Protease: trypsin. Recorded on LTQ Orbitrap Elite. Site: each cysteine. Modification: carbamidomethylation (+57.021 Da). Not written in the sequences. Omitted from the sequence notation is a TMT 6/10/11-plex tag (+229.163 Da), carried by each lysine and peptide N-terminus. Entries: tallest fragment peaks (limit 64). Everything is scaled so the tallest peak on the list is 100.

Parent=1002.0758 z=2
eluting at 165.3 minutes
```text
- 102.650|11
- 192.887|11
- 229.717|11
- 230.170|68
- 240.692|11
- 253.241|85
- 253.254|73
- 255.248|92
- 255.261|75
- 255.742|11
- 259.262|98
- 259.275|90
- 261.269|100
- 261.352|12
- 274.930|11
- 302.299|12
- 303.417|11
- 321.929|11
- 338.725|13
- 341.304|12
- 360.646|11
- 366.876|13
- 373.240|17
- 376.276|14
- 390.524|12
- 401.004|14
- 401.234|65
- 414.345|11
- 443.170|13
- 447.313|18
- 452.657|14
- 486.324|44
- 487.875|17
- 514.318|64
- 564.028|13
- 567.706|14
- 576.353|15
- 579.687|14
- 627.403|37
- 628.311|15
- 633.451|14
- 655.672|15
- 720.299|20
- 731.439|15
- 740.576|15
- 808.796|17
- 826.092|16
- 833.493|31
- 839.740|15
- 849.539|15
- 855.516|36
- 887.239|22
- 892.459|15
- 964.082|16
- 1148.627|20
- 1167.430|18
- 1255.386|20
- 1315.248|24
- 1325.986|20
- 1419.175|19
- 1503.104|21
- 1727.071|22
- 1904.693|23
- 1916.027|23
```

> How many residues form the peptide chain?
15 residues in total.

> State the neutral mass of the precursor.
2002.137 Da, where the mass equals 2 times (m/z − 1.00728).

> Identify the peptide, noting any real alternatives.
GNLIIDSLDGSLEAK
Conf.: secure
Other candidates: none close

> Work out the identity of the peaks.
mz,ion
230.17,tag ion
401.23,b2+
514.32,b3+
486.32,a3+
627.40,b4+
855.52,b6+
833.49,y6+
1148.63,y9+
447.31,y2+
373.24,a2+
576.35,y3+
376.28,y1+

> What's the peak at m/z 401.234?
m/z: 401.234 | Ion: b2+ | Description: the first 2 residues (GN), charge 1+

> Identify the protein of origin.
DUF4097 domain-containing protein (MGAL_10B078024, A0A8B6F0I0), residues 278 to 292; the same sequence is also encoded elsewhere (other genes: 1).

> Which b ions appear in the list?
b2, b3, b4 and b6.

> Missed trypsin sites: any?
No missed cleavages.